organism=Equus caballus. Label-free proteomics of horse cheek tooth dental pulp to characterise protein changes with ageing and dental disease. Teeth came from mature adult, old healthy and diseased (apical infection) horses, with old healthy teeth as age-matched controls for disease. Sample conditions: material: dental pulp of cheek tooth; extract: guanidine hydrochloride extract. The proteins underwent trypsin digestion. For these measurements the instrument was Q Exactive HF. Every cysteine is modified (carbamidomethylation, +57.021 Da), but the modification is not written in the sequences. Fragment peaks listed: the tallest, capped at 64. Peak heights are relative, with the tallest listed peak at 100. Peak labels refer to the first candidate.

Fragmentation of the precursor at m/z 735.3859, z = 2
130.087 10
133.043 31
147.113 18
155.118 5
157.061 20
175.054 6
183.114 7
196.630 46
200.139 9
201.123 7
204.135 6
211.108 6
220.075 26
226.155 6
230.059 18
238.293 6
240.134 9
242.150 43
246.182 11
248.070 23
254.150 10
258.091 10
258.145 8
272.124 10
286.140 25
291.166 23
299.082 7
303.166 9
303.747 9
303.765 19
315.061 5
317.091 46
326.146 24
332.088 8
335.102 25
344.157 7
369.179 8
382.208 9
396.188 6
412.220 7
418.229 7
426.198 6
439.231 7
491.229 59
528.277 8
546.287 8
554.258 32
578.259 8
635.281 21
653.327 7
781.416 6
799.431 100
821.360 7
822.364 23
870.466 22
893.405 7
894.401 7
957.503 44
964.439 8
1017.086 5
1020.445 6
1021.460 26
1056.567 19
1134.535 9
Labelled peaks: 147.113 -> y1, 246.182 -> y2, 418.229 -> y4, 546.287 -> y5, 799.431 -> y8, 870.466 -> y9, 957.503 -> y10, 1056.567 -> y11, 286.140 -> b3, 130.087 -> y1-NH3, 528.277 -> y5-H2O, 781.416 -> y8-H2O, 396.188 -> b4-H2O, 653.327 -> b7-H2O, 258.145 -> a3, 254.150 -> PGV internal, 272.124 -> GDV internal, 382.208 -> PGVQ internal, 439.231 -> PGVQG internal, 554.258 -> PGVQGD internal
Likeliest peptide: GDIQVSAPGVQGDVK
Certainty: 99%
Modified residues: none | Formula: C62H104N18O23 | Calculated monoisotopic mass: 1468.7522 Da | Intensity explained: 35% | Backbone bonds with an ion: 9 of 14 | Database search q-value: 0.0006 | From protein: AHNAK nucleoprotein (AHNAK, A0A3Q2HJF2) | Location: 516-530 | Residues the ladder does not order: G1-I3, P8-V10, G12-D13